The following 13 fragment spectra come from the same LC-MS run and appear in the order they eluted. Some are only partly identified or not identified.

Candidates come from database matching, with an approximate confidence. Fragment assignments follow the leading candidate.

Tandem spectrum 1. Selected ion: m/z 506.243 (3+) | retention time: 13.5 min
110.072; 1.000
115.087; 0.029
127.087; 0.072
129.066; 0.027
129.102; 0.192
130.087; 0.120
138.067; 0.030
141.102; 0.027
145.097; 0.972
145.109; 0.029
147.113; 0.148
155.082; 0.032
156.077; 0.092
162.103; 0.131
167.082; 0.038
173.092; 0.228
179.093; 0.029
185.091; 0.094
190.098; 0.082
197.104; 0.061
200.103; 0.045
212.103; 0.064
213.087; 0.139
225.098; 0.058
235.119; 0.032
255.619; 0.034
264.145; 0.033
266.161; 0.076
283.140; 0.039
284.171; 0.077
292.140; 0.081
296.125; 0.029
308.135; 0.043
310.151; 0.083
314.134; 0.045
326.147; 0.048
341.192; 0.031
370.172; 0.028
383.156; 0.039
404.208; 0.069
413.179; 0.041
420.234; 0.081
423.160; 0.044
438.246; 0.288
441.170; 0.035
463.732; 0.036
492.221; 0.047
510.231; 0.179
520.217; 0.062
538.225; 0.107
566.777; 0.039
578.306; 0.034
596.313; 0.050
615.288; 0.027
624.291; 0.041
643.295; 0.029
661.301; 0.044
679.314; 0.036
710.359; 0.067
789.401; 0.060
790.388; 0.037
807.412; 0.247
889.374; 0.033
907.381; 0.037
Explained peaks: {"immonium H": 110.072, "y1-H2O": 129.102, "y1-NH3": 130.087, "a2": 145.097, "y1": 147.113, "b2-H2O": 155.082, "b2": 173.092, "internal PD-CO": 185.091, "internal SH-CO": 197.104, "internal PN": 212.103, "internal PD": 213.087, "internal SH": 225.098, "internal HP": 235.119, "y2-H2O": 266.161, "y2": 284.171, "internal PGH": 292.140, "internal PDT-H2O": 296.125, "internal TSH-H2O": 308.135, "internal PDT": 314.134, "internal TSH": 326.147, "y3": 341.192, "internal PNGT": 370.172, "y8(2+)": 404.208, "y4-H2O": 420.234, "y4": 438.246, "internal DTSH": 441.170, "y9-H2O(2+)": 463.732, "internal PDTSH": 538.225, "y11(2+)": 566.777, "y6-H2O": 578.306, "y6": 596.313, "y12-H2O(2+)": 615.288, "y12(2+)": 624.291, "y7": 710.359, "y8-H2O": 789.401, "y8-NH3": 790.388, "y8": 807.412}
Match: TAPDTSHPNGTPGHK
Match confidence: very high
Modified residues: none
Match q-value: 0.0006

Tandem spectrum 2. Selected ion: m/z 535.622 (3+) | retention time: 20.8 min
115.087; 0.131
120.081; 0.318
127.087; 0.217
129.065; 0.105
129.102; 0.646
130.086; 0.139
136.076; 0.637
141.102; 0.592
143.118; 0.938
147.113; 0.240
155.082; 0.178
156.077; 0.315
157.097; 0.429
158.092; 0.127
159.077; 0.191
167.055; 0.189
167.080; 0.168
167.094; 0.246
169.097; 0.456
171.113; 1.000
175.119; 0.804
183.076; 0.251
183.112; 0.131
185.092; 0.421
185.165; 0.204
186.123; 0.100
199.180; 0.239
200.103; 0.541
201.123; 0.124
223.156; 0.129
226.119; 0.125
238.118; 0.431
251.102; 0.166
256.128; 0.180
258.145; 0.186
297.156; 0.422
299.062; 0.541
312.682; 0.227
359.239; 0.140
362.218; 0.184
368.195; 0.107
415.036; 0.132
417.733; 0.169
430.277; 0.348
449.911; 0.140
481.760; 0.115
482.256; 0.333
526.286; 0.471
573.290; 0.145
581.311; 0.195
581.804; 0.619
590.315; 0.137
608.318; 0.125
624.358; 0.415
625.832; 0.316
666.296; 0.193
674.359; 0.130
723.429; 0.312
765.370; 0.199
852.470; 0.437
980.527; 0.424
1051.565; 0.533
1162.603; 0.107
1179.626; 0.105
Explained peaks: {"internal PA-CO": 141.102, "a2": 143.118, "internal SP-CO": 157.097, "y1-NH3": 158.092, "internal AS": 159.077, "internal SP-H2O": 167.080, "internal PA": 169.097, "b2": 171.113, "y1": 175.119, "internal SP": 185.092, "internal AQ": 200.103, "internal ASP-H2O": 238.118, "internal ASP": 256.128, "b3": 258.145, "internal PAQ": 297.156, "y5(2+)": 312.682, "y3": 359.239, "y6(2+)": 362.218, "internal PAQA": 368.195, "y7-H2O(2+)": 417.733, "y4": 430.277, "y12(3+)": 449.911, "y8-H2O(2+)": 481.760, "y8-NH3(2+)": 482.256, "y9(2+)": 526.286, "y10-H2O(2+)": 581.311, "y10-NH3(2+)": 581.804, "y10(2+)": 590.315, "y5": 624.358, "y11(2+)": 625.832, "y12(2+)": 674.359, "y6": 723.429, "y7": 852.470, "y8": 980.527, "y9": 1051.565, "y10-NH3": 1162.603, "y10": 1179.626}
Match: VASPAQAQEVH[+57.0215]AALR
Match confidence: high
Modified residues: carbamidomethylation on H11
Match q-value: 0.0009

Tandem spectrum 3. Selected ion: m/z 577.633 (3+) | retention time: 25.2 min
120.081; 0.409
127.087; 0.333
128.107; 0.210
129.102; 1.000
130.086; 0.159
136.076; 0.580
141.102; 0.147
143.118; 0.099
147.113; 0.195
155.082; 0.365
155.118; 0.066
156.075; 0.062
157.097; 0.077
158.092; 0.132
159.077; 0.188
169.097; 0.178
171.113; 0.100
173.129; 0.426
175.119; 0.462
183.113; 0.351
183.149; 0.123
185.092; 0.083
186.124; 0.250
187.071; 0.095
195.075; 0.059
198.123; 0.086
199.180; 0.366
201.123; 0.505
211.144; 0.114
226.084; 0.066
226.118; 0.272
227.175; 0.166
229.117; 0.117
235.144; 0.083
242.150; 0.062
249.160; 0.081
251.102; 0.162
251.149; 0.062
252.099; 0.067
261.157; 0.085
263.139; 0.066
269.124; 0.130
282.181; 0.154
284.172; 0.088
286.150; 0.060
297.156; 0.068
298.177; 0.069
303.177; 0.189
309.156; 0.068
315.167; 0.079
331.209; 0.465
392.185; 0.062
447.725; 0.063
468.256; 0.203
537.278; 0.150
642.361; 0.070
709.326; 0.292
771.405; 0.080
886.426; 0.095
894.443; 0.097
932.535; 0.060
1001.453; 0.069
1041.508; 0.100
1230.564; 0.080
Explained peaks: {"immonium F": 120.081, "immonium Y": 136.076, "y1-NH3": 158.092, "b2-NH3": 169.097, "y1": 175.119, "b2": 186.124, "b3-H2O": 297.156, "b3": 315.167, "internal EVY": 392.185, "y7(2+)": 447.725, "y4": 537.278, "y6": 709.326, "y7": 894.443, "y8": 1041.508}
Match: GKEVYLFK[+57.0215]GDQYAR
Match confidence: moderate
Other candidates: GKEVYLFKGD[+57.0215]QYAR [very low]
Positional isomers that this scan does not fully resolve.

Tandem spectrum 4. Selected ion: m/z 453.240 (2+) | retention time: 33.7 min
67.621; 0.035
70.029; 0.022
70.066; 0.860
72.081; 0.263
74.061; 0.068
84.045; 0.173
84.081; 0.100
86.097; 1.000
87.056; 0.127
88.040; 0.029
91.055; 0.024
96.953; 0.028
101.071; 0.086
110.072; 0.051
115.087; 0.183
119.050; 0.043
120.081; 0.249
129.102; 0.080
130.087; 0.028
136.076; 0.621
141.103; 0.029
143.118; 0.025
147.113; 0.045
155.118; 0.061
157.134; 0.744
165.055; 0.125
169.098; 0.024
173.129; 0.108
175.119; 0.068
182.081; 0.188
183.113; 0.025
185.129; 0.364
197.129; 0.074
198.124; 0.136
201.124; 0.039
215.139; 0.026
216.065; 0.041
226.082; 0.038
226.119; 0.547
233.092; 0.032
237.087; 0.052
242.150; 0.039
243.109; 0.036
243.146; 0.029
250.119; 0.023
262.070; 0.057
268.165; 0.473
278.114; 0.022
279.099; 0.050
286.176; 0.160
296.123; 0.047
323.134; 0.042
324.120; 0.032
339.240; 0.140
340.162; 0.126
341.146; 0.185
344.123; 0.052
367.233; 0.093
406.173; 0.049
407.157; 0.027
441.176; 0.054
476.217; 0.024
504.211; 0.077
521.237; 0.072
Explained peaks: {"immonium P": 70.066, "immonium V": 72.081, "immonium T": 74.061, "immonium Q-NH3": 84.045, "immonium L/I": 86.097, "immonium N": 87.056, "immonium Q": 101.071, "immonium Y": 136.076, "a2": 157.134, "internal TV-CO": 173.129, "y1": 182.081, "internal TV-H2O": 183.113, "b2": 185.129, "internal VP": 197.129, "internal PQ-CO": 198.124, "internal TV": 201.124, "internal LT": 215.139, "internal PQ": 226.119, "internal QN": 243.109, "b3-H2O": 268.165, "y2-H2O": 278.114, "y2-NH3": 279.099, "b3": 286.176, "y2": 296.123, "internal PQN": 340.162, "b4-H2O": 367.233, "y3-H2O": 406.173, "y3-NH3": 407.157, "y4-NH3": 504.211, "y4": 521.237}
Match: ALTVPQNY
Match confidence: very high
Modified residues: none
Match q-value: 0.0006

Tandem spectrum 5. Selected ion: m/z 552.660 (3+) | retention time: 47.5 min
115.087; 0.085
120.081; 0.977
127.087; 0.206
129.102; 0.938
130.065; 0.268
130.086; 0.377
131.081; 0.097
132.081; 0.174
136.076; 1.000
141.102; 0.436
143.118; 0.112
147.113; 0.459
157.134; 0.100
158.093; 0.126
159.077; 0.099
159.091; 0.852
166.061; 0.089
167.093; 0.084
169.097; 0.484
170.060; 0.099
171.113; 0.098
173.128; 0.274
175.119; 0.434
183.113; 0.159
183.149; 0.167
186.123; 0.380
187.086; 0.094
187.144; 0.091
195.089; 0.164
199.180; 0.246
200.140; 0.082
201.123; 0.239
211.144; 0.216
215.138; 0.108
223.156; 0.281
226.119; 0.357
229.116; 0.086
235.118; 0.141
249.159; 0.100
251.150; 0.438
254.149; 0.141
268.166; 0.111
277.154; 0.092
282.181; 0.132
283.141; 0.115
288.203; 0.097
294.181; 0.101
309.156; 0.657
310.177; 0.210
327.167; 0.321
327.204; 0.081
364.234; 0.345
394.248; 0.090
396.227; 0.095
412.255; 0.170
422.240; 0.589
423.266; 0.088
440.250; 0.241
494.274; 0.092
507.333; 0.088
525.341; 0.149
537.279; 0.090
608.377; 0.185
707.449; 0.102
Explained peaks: {"y1-H2O": 129.102, "y1-NH3": 130.086, "immonium Y": 136.076, "y1": 147.113, "immonium W": 159.091, "a2": 199.180, "y2": 310.177, "b3": 364.234, "y3": 423.266, "y4": 608.377, "y5": 707.449}
Match: LLHLSAQWVK[+57.0215]LYK
Match confidence: moderate

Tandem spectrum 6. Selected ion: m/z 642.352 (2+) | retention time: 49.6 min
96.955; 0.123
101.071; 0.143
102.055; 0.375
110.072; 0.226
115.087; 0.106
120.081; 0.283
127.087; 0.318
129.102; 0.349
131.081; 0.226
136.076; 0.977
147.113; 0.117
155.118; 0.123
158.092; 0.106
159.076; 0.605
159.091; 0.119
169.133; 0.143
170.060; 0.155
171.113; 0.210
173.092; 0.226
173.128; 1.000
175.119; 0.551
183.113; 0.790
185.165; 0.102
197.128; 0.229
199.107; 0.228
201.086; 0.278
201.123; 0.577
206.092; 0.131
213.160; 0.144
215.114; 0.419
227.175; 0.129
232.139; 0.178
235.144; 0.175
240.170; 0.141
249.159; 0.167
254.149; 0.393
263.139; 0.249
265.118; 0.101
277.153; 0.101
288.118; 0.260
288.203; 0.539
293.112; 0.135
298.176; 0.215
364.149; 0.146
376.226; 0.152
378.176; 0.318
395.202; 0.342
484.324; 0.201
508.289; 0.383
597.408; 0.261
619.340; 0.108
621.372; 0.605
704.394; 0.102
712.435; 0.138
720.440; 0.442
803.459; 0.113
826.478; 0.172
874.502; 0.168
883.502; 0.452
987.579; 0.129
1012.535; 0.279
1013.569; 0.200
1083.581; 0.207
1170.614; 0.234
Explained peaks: no assignments
Match: not identified

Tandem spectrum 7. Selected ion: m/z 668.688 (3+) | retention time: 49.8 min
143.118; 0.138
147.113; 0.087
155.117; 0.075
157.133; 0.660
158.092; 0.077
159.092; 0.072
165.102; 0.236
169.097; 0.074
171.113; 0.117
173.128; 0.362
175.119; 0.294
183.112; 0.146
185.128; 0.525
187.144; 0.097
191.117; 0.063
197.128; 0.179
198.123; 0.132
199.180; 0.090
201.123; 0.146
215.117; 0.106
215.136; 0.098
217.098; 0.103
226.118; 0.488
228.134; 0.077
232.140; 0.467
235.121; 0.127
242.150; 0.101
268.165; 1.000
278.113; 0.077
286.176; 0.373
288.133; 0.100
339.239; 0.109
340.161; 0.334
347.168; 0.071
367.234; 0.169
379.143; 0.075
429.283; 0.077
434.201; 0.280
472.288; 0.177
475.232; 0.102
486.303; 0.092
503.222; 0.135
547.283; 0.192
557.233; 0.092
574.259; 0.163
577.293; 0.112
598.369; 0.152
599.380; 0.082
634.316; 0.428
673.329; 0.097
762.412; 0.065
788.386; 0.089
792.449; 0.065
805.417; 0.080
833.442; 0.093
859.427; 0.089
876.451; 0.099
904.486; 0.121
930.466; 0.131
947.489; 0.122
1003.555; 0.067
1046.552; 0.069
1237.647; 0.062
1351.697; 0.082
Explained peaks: {"a2": 157.133, "y1-NH3": 158.092, "y1": 175.119, "b2": 185.128, "internal AVA": 242.150, "b3-H2O": 268.165, "b3": 286.176, "internal PQN": 340.161, "b4-H2O": 367.234, "internal PQNY": 503.222, "internal PQNYA": 574.259, "y5": 577.293, "internal PQNYAV": 673.329, "y6-NH3": 788.386, "y6": 805.417, "y7-NH3": 859.427, "y7": 876.451, "y8-NH3": 930.466, "y8": 947.489, "y9": 1046.552}
Match: ALTVPQNYAVAAK[+100.0160]SLSDR
Match confidence: low

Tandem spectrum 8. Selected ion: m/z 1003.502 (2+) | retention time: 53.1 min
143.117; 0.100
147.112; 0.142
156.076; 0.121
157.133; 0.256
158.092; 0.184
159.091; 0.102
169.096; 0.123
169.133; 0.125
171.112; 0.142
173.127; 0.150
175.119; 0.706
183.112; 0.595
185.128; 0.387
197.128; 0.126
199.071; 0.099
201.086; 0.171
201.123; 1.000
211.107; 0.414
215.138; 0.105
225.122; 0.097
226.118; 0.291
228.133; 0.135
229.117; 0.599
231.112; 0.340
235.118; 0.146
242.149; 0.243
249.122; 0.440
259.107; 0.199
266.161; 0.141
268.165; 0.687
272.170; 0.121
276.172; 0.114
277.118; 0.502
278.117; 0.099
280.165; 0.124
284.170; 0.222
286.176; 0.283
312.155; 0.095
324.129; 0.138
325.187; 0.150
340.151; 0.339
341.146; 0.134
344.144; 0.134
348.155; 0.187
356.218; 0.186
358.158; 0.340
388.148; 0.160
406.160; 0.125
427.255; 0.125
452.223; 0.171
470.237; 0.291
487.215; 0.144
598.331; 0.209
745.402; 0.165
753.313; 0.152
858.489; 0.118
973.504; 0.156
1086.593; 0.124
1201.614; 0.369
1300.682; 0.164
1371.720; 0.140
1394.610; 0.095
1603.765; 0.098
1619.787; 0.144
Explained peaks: {"y1": 147.112, "a2": 201.123, "b2-H2O": 211.107, "b2": 229.117, "y2-H2O": 266.161, "y2": 284.170, "internal GEH": 324.129, "b3-H2O": 340.151, "internal DID": 344.144, "internal FEA": 348.155, "b3": 358.158, "internal EFE-H2O": 388.148, "internal EFE": 406.160, "y4-H2O": 452.223, "y4": 470.237, "b4-H2O": 487.215, "y5": 598.331, "y6": 745.402, "y7": 858.489, "y8": 973.504, "y9": 1086.593, "y10": 1201.614, "y11": 1300.682, "y12": 1371.720}
Match: EVEFEAVDIDIFKGEHK selected as M+1
Match confidence: very high
Modified residues: none
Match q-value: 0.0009

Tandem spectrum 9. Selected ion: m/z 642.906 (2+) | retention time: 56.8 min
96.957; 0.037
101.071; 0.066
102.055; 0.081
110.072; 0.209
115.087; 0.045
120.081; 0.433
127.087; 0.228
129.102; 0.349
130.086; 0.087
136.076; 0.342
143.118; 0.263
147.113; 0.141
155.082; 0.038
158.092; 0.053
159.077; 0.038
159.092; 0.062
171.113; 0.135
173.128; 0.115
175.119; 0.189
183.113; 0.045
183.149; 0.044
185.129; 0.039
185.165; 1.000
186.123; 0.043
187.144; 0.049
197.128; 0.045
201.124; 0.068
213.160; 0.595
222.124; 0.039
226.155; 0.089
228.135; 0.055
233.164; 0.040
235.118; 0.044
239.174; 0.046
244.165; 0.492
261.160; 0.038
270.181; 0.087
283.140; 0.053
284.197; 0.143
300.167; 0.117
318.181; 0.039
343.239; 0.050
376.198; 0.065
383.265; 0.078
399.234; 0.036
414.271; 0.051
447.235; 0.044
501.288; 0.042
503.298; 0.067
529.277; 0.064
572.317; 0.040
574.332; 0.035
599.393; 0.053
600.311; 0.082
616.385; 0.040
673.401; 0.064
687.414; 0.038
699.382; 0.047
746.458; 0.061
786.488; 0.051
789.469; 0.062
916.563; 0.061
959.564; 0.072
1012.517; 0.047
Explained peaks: {"immonium F": 120.081, "y1-H2O": 129.102, "y1-NH3": 130.086, "internal IG-CO": 143.118, "y1": 147.113, "internal IG": 171.113, "a2": 185.165, "internal VP": 197.128, "b2": 213.160, "y2-H2O": 226.155, "internal LF-CO": 233.164, "y2": 244.165, "internal LF": 261.160, "internal VIG": 270.181, "internal IGL": 284.197, "internal GK[+43.0058]A": 300.167, "internal GLF": 318.181, "internal FGK[+43.0058]": 376.198, "b4": 383.265, "internal GK[+43.0058]AV": 399.234, "y4": 414.271, "internal FGK[+43.0058]A": 447.235, "y7": 789.469, "y9": 959.564}
Match: IVIGLFGK[+43.0058]AVPK
Match confidence: high
Modified residues: carbamylation on K8
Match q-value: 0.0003

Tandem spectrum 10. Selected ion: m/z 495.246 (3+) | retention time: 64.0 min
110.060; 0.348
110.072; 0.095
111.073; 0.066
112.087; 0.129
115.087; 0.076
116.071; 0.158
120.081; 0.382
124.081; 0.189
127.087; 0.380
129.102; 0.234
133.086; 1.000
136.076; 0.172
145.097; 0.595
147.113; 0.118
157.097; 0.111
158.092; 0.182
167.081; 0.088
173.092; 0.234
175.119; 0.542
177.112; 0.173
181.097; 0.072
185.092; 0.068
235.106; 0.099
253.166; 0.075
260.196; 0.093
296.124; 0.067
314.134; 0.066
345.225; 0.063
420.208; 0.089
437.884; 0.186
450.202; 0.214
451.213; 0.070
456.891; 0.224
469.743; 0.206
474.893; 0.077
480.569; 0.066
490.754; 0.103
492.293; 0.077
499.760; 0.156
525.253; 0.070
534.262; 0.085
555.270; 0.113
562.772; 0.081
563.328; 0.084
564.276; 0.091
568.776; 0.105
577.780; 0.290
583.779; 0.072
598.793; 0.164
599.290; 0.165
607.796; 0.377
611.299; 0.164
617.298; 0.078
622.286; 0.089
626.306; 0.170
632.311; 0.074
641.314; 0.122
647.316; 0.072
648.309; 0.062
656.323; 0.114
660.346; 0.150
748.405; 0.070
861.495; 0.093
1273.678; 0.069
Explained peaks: {"immonium R-NH3": 112.087, "immonium F": 120.081, "a2": 145.097, "y1-NH3": 158.092, "b2": 173.092, "y1": 175.119, "y3": 345.225, "y12(3+)": 437.884, "y4": 492.293, "y10-H2O(2+)": 555.270, "y5": 563.328, "y10(2+)": 564.276, "y11-H2O(2+)": 598.793, "y11-H2O(2+) 13C": 599.290, "y11(2+)": 607.796, "y12-H2O(2+)": 647.316, "y12(2+)": 656.323, "y6-NH3": 660.346, "y7": 748.405, "y8": 861.495}
Match: ATPSEVLANAFGLR + a calcium ion in place of two protons (+37.947 Da) (site open)
Match confidence: high

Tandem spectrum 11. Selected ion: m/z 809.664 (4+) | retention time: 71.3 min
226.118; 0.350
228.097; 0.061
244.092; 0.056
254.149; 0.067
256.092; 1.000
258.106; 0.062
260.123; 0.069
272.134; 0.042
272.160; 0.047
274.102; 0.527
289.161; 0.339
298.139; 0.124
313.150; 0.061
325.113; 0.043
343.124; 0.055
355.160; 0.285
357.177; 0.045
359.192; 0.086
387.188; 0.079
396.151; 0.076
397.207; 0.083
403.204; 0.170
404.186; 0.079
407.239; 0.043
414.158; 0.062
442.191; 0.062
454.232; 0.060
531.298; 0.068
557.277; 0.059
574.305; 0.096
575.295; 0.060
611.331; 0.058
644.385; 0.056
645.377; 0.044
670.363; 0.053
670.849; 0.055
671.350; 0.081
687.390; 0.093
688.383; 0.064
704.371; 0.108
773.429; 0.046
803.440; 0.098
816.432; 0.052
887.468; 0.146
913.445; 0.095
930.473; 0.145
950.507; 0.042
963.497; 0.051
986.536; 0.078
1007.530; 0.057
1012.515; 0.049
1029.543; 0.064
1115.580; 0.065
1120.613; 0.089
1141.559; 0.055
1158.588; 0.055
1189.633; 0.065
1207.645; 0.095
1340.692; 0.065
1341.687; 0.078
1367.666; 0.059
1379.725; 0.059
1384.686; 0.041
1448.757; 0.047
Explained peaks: no assignments
Match: unidentified

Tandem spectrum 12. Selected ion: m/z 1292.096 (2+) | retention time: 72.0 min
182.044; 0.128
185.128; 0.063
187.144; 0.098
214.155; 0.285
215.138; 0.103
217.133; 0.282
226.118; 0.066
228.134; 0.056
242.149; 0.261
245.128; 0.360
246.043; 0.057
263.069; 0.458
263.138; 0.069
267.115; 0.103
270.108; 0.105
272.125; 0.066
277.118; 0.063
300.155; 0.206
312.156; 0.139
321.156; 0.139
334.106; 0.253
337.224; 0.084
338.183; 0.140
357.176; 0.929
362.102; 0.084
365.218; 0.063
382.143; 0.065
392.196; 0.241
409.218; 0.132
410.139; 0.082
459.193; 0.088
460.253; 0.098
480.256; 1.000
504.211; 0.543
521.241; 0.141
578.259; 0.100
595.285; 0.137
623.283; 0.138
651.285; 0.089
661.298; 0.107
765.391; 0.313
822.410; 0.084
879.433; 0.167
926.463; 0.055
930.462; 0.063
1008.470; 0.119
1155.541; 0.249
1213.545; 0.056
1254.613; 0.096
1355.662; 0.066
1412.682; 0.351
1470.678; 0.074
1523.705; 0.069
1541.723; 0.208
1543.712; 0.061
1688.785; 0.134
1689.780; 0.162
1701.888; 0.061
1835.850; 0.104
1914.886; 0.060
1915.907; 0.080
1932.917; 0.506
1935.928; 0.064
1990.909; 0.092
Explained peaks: {"a2": 214.155, "internal FP-CO": 217.133, "b2": 242.149, "internal FP": 245.128, "internal DM[+15.9949]": 263.069, "internal FE": 277.118, "internal IDA": 300.155, "y2-NH3": 321.156, "internal ADM[+15.9949]": 334.106, "y2": 338.183, "b3": 357.176, "y3-NH3": 392.196, "y3": 409.218, "internal DM[+15.9949]F": 410.139, "y4": 480.256, "b4": 504.211, "internal PFFE": 521.241, "y5-NH3": 578.259, "y5": 595.285, "a5": 623.283, "b5": 651.285, "y7": 765.391, "y8": 879.433, "y9": 1008.470, "y10": 1155.541, "y11": 1254.613, "y12": 1355.662, "y13": 1412.682, "y14-H2O": 1523.705, "y14": 1541.723, "y15": 1688.785, "y15 13C": 1689.780, "y16": 1835.850, "y17-H2O": 1914.886, "y17-NH3": 1915.907, "y17": 1932.917}
Match: [+57.0215]-IADM[+15.9949]FPFFEGTVFENGIDAAYR
Match confidence: moderate

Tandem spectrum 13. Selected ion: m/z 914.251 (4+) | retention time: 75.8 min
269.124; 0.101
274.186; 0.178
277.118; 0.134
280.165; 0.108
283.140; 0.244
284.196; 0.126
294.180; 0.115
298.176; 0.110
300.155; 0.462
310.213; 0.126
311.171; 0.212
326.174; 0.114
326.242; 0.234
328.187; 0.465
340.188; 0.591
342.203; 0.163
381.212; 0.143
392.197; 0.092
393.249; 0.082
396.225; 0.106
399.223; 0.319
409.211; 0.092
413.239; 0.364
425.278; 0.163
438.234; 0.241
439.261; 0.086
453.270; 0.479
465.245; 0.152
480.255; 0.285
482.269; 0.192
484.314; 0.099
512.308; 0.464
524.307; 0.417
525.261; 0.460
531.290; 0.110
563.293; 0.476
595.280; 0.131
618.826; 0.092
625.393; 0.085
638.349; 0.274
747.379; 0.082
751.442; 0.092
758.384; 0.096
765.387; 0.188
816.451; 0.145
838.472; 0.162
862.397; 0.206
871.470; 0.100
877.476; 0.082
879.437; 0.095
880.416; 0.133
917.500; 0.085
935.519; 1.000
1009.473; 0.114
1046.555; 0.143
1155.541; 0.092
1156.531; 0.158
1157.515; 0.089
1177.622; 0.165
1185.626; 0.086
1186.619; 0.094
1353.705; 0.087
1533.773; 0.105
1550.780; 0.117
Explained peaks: {"internal PSI-H2O": 280.165, "internal PSI": 298.176, "internal VIP": 310.213, "internal PVN": 311.171, "internal LVI": 326.242, "b3": 328.187, "internal LDL": 342.203, "y3": 381.212, "y4": 438.234, "y5": 525.261, "y6": 638.349, "y7": 751.442, "y8": 838.472, "y9-H2O": 917.500, "y9": 935.519, "y10-NH3": 1046.555, "y11": 1177.622}
Match: VLDLVIPVNRPGEPQSFLLSGNQNQPSILSGFSK selected as M+3
Match confidence: high
Modified residues: none

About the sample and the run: Protease used: trypsin. Fragmentation mode: HCD.